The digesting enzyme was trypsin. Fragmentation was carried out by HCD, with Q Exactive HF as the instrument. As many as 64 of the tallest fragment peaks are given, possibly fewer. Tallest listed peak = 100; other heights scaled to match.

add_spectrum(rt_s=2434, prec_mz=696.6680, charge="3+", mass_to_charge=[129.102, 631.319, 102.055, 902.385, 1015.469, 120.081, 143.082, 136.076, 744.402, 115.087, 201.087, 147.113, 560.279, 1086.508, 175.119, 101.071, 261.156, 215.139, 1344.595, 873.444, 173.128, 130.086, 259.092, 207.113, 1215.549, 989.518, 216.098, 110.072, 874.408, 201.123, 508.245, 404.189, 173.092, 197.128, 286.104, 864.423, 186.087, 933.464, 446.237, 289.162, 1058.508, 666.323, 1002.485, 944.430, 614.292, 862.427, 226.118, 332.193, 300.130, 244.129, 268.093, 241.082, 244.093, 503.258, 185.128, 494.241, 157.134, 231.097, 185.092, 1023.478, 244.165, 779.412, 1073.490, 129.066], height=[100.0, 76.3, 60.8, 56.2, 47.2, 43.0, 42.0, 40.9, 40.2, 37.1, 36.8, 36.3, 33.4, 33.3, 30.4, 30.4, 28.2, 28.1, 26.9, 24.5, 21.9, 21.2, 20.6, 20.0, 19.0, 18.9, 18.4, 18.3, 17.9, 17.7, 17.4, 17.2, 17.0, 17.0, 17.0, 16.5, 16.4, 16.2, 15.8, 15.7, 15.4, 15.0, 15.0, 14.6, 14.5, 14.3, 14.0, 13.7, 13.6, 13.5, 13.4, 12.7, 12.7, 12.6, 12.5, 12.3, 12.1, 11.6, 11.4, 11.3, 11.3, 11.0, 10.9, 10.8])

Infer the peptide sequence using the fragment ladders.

From precursor m/z 696.6680 and charge 3+, the neutral mass comes to 2086.982 Da.

y series read C-terminus first; origin at water plus a proton (19.018):
y1 147.113: +128.095 = K
y2 261.156: +114.043 = N
y3 332.193: +71.037 = A
y4 446.237: +114.044 = N
y5 560.279: +114.042 = N
y6 631.319: +71.040 = A
y7 744.402: +113.083 = L/I
y8 873.444: +129.042 = E
y9 1002.485: +129.041 = E
Delta (MH+ - last y): 1085.50 = an unassigned stretch

The b ions, taken from the N-terminus, build up from a proton (1.007):
b2 143.082: +142.075 = tentatively A + A
b? 902.385: +759.303 = an unassigned stretch
b? 1015.469: +113.084 = L/I
b? 1086.508: +71.039 = A
b? 1215.549: +129.041 = E
b? 1344.595: +129.046 = E

Reading, N- to C-terminus: (142.075 Da)(759.303 Da)LAEELANNANK (unresolved stretches are given as masses). L stands for leucine or isoleucine, which have the same mass.

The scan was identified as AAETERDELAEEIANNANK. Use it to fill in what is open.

142.075 = AA (calculated 142.074)
759.303 = ETERDE (calculated 759.304)
Calculated mass 2086.977 Da; observed 2086.982 Da.

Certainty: near certain
Assigned peaks:
102.055  immonium E
115.087  a2+
129.102  y1-H2O+
130.086  y1-NH3+
143.082  b2+
147.113  y1+
157.134  int LA-CO
173.092  int AE-CO
185.128  int LA
186.087  int AN
201.087  int AE
231.097  int ET
241.082  int EE-H2O
244.129  a3+
259.092  int EE
261.156  y2+
300.130  int ANN
332.193  y3+
446.237  y4+
560.279  y5+
614.292  y6-NH3+
631.319  y6+
744.402  y7+
873.444  y8+
902.385  b8+
1002.485  y9+
1015.469  b9+
1058.508  a10+
1086.508  b10+
1215.549  b11+
1344.595  b12+